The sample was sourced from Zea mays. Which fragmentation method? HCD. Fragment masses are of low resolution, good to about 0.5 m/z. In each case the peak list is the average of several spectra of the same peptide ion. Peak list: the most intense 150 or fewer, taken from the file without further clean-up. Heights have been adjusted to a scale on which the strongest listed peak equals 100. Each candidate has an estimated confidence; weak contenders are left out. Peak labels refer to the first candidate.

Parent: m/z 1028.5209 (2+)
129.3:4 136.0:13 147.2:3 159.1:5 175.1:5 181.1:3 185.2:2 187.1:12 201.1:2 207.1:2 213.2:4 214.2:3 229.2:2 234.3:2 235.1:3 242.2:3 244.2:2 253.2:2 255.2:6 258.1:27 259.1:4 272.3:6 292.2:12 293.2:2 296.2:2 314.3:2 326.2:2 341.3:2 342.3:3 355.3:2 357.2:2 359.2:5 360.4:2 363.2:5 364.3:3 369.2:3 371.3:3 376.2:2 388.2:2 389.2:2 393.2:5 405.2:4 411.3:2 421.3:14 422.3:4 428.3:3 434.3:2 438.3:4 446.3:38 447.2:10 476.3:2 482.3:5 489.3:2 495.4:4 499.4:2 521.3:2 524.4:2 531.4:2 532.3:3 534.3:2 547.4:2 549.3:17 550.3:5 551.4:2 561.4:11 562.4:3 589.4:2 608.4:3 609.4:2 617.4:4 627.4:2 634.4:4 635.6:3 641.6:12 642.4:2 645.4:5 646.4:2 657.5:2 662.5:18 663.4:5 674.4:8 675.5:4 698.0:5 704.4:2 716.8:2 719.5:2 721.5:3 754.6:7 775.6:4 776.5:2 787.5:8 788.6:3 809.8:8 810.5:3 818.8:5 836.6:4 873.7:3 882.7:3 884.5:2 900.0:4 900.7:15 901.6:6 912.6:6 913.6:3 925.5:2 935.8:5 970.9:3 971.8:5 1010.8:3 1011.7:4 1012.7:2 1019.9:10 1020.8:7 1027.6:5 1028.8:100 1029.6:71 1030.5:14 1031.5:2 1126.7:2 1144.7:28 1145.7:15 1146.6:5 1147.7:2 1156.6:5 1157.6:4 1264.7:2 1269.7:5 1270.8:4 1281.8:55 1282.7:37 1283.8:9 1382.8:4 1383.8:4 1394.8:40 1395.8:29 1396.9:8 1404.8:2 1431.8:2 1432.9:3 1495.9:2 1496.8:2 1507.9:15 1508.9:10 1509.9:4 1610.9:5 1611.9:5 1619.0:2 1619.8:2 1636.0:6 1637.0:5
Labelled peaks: y1 +R = 175.1; y2 +P = 272.3; y3 +S = 359.2; y4 +S = 446.3; y5 +D = 561.4; y6 +L = 674.4; y7 +L = 787.5; y8 +L = 900.7; y10 +DE = 1144.7; y11 +H = 1281.8; y11 2+ = 641.6; y12 +I = 1394.8; y12 2+ = 698.0; y13 +I = 1507.9; y13 2+ = 754.6; y14 +Q = 1636.0; y14 2+ = 818.8; y16 2+ +AY = 935.8; b2 +DA = 187.1; b3 +A = 258.1; b4 +Y = 421.3; b5 +Q = 549.3; b6 +I = 662.5; b7 +I = 775.6; b8 +H = 912.6; b10 +DE = 1156.6; b11 +L = 1269.7; b12 +L = 1382.8; b13 +L = 1495.9; b14 +D = 1610.9; y2-NH3 = 255.2; y3-H2O = 341.3; y3-NH3 = 342.3; y4-H2O = 428.3; y8-H2O = 882.7; y9-H2O = 1011.7; y10-H2O = 1126.7; y11-NH3 = 1264.7; y14-NH3 = 1619.0; b5-H2O = 531.4; b5-NH3 = 532.3; b6-NH3 = 645.4; a2 = 159.1; a4 = 393.2; a5 = 521.3; a6 = 634.4; a8 = 884.5; precursor-H2O 2+ = 1019.9; b4 isotope = 422.3; y4 isotope = 447.2; b5 isotope = 550.3; y5 isotope = 562.4; b6-NH3 isotope = 646.4; b6 isotope = 663.4; y6 isotope = 675.5; b7 isotope = 776.5; y7 isotope = 788.6; y8 isotope = 901.6; b8 isotope = 913.6; y10 isotope = 1145.7; b10 isotope = 1157.6; b11 isotope = 1270.8; y11 isotope = 1282.7; b12 isotope = 1383.8; y12 isotope = 1395.8; b13 isotope = 1496.8; y13 isotope = 1508.9; b14 isotope = 1611.9; y14-NH3 isotope = 1619.8; y14 isotope = 1637.0
Proposed sequence: DAAYQIIHDELLLDSSPR, probability 99%
Mods: none
Elemental formula: C90H142N24O31
Calculated mass: 2055.0273 Da
Explained intensity: 59%
Bonds covered: 15 of 17
Order not shown by the fragments: D1-A2, D9-E10